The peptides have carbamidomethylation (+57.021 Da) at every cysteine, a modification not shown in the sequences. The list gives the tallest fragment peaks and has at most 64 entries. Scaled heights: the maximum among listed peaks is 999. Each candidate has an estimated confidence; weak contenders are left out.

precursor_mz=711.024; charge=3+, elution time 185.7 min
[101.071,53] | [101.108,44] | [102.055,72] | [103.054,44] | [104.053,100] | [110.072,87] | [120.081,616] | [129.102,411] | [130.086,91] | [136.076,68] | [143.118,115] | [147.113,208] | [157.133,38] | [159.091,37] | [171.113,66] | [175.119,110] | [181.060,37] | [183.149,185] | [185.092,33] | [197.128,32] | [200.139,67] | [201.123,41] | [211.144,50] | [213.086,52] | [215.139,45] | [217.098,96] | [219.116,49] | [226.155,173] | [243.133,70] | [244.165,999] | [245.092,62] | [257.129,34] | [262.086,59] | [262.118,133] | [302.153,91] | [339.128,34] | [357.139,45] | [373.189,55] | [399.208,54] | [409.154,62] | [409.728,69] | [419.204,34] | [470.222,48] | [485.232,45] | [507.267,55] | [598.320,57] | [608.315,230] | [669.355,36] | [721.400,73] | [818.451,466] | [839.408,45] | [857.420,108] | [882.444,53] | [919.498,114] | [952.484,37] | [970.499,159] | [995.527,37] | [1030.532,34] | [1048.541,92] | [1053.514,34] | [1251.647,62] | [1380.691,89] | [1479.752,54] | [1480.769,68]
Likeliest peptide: FNM[+15.9949]VEQQIRPWDVLDPK
Estimated probability: 0.90
Matched intensity: 47%
From protein: Protein-L-isoaspartate O-methyltransferase (L490_4284, A0ABR4RJD0)
Protein positions: 14-30
Protein's organism: Bordetella bronchiseptica
Precursor neutral mass: 2130.050 Da
Peak labels: 147.113 = y1, 244.165 = y2, 262.118 = b2, 409.154 = b3, 129.102 = y1-18, 130.086 = y1-17, 226.155 = y2-18, 669.355 = y6-17, 952.484 = y8-17, 245.092 = b2-17, 485.232 = VEQQ internal, 101.071 = Q immonium, 101.108 = K immonium, 102.055 = E immonium, 104.053 = M immonium, 120.081 = F immonium, 159.091 = W immonium

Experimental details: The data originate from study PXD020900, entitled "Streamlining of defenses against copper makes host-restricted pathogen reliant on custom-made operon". The sample under study is from Bordetella bronchiseptica. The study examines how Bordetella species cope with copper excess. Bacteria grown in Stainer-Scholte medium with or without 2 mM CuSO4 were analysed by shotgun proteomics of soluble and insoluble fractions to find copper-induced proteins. Conditions of this sample: material: cells; medium: Stainer-Scholte medium. Protein digestion was performed with trypsin. Mass spectrometer used: Q Exactive.